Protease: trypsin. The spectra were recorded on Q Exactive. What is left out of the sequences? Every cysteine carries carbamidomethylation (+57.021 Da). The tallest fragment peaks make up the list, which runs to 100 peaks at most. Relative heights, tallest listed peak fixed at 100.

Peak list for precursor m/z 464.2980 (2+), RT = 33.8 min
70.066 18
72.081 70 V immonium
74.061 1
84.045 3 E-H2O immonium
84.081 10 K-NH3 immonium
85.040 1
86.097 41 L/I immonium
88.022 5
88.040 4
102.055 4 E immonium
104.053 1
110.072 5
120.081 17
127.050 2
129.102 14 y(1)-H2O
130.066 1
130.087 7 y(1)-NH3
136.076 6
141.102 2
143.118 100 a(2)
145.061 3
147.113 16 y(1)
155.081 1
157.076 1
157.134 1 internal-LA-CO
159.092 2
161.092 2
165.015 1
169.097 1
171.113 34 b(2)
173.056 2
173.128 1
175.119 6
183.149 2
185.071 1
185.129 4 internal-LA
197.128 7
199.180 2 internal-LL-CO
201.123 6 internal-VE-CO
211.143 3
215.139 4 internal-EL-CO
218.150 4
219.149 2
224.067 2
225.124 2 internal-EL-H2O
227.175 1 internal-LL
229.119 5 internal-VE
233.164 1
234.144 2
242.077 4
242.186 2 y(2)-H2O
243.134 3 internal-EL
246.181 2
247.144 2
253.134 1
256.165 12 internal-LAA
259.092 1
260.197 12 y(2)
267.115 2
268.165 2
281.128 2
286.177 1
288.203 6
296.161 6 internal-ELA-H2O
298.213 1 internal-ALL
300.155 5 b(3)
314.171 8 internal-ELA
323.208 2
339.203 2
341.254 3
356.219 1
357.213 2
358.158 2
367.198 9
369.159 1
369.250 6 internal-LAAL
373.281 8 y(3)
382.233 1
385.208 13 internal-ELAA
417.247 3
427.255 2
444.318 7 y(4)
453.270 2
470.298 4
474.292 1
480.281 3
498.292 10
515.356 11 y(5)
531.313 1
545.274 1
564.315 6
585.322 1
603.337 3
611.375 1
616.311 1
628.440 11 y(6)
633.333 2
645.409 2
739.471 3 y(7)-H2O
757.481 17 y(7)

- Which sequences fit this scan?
  AVELAALLK - 0.99

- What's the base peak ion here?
  m/z 143.118 is labelled a(2), which refers to the first 2 residues (AV), charge 1+, minus CO.